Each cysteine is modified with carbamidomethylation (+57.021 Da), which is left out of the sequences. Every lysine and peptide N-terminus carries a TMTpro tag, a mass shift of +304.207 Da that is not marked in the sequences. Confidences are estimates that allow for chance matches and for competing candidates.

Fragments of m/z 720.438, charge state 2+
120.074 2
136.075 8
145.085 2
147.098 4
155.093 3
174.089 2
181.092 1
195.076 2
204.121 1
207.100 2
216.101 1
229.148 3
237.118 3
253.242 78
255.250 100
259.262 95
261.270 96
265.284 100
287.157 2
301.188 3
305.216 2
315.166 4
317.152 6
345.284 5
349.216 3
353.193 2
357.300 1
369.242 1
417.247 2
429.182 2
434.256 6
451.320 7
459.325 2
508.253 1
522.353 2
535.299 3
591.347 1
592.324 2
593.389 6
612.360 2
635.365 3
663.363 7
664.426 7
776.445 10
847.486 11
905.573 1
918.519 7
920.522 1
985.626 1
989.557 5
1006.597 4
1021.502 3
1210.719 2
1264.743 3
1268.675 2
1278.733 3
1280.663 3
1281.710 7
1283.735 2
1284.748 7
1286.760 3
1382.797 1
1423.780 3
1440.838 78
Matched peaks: {"451.32": "y1 +K", "522.35": "y2 +A", "593.39": "y3 +A", "664.43": "y4 +A", "905.57": "y7 +GAL", "434.26": "b1 +E", "535.30": "b2 +T", "592.32": "b3 +G", "663.36": "b4 +A", "776.45": "b5 +L", "847.49": "b6 +A", "918.52": "b7 +A", "989.56": "b8 +A", "635.37": "a4", "305.22": "tag ion"}
Proposed sequence: ETGALAAAK (probable)
Mods: only the fixed ones
Elemental formula: C51[13C]14H112N12[15N]4O19
Monoisotopic mass: 1438.8641 Da
Backbone bonds with an ion: 8 of 8
Residues the ladder does not order: none

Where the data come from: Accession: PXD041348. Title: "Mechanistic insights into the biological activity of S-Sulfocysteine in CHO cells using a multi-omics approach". The origin of the sample is Cricetulus griseus. Sample conditions: run type: fraction series; strain: CHO-K1 GS; material: cells; extract: tryptic peptides, high pH reversed-phase fraction; fraction: fraction 3. The digestion used trypsin. Analysis was carried out on timsTOF Pro.